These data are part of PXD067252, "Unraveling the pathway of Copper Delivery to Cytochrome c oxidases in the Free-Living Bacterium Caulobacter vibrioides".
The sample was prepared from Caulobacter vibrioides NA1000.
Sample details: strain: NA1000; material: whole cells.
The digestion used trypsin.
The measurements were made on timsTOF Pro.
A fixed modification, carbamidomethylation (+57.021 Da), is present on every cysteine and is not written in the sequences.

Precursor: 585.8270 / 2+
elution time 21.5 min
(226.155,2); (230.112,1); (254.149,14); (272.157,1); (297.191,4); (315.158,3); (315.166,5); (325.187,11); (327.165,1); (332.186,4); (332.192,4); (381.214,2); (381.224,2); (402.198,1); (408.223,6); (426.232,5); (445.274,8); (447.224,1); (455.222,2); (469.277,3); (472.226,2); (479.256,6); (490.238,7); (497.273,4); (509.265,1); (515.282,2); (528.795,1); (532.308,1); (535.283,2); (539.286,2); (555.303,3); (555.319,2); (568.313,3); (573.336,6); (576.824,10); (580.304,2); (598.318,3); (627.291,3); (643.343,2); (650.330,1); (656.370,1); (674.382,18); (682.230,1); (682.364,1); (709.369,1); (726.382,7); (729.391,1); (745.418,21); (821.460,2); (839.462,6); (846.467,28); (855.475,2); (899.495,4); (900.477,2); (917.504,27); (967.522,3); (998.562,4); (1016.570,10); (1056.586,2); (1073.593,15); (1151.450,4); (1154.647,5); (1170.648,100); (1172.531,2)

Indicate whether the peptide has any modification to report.
Nope.

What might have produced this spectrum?
PGVATATQLQGK (very high, 99%)

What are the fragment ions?
332.192 → y3 +QGK
445.274 → y4 +L
573.336 → y5 +Q
674.382 → y6 +T
745.418 → y7 +A
846.467 → y8 +T
917.504 → y9 +A
1016.570 → y10 +V
1073.593 → y11 +G
254.149 → b3 +PGV
325.187 → b4 +A
426.232 → b5 +T
497.273 → b6 +A
598.318 → b7 +T
726.382 → b8 +Q
839.462 → b9 +L
967.522 → b10 +Q
315.166 → y3-NH3
656.370 → y6-H2O
899.495 → y9-H2O
900.477 → y9-NH3
998.562 → y10-H2O
408.223 → b5-H2O
479.256 → b6-H2O
580.304 → b7-H2O
226.155 → a3
297.191 → a4
469.277 → a6
576.824 → prec-H2O²⁺
1170.648 → prec
230.112 → internal TQ
402.198 → internal TATQ

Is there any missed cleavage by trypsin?
No.

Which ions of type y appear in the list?
y3, y4, y5, y6, y7, y8, y9, y10 and y11.

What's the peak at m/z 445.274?
The peak at m/z 445.274 is assigned to y4, which represents the last 4 residues (LQGK), charge 1+.

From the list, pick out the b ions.
b3, b4, b5, b6, b7, b8, b9 and b10.